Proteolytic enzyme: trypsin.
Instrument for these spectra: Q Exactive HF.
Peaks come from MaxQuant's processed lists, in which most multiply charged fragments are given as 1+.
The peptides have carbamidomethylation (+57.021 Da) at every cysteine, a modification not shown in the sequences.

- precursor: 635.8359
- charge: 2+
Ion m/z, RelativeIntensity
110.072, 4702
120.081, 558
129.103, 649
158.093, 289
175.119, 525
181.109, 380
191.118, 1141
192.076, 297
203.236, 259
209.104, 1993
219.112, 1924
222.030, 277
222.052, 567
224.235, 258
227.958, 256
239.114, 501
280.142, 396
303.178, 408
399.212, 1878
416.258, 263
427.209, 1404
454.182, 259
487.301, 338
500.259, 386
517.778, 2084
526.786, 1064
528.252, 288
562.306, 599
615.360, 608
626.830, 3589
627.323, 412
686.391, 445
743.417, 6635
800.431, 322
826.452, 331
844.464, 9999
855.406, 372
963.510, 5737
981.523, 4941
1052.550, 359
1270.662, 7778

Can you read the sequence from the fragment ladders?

Precursor at m/z 635.8359 and 2+, hence neutral mass 1269.657 Da.

Here is the y series, read from the C-terminus and starting from water plus a proton (19.018):
y1 175.119: +156.101 = R
y? 303.178: +128.059 = a gap (could be Q, or A + G, in either order)
y? 416.258: +113.080 = L/I
y? 487.301: +71.043 = A
y? 615.360: +128.059 = Q
y? 686.391: +71.031 = A
y? 743.417: +57.026 = G
y? 844.464: +101.047 = T
y? 981.523: +137.059 = H
y? 1052.550: +71.027 = A
Taking the last y ion from MH+ leaves 218.11 = a gap (could be A + F, in either order)

From the N-terminus, the b series, with one proton (1.007) as its origin:
b2 219.112: +218.105 = a gap (could be A + F, in either order)
b4 427.209: +208.097 = a gap (could be A + H, in either order)
b5 528.252: +101.043 = T
b? 855.406: +327.154 = a gap, not read here

Result: <218.105>AHTGAQAL<128.059>R, incomplete where a mass is shown. Each L may be isoleucine.

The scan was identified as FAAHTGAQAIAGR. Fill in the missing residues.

FA accounts for the 218.105 gap (calc. 218.106).
AG accounts for the 128.059 gap (calc. 128.059).
The peptide's calculated mass is 1269.658 Da.

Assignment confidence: almost certain
Peak assignments: [(175.119, "y1"), (303.178, "y3"), (416.258, "y4"), (487.301, "y5"), (615.360, "y6"), (686.391, "y7"), (743.417, "y8"), (844.464, "y9"), (981.523, "y10"), (1052.550, "y11"), (526.786, "y11++"), (562.306, "y12++"), (219.112, "b2"), (427.209, "b4"), (528.252, "b5"), (855.406, "b9"), (158.093, "y1-NH3"), (826.452, "y9-H2O"), (963.510, "y10-H2O"), (517.778, "y11-H2O++"), (191.118, "a2"), (399.212, "a4"), (500.259, "a5"), (626.830, "precursor-H2O++"), (627.323, "precursor-NH3++"), (1270.662, "precursor"), (181.109, "internal AH-CO"), (209.104, "internal AH"), (239.114, "internal HT"), (280.142, "internal AAH"), (110.072, "imm. H"), (120.081, "imm. F")]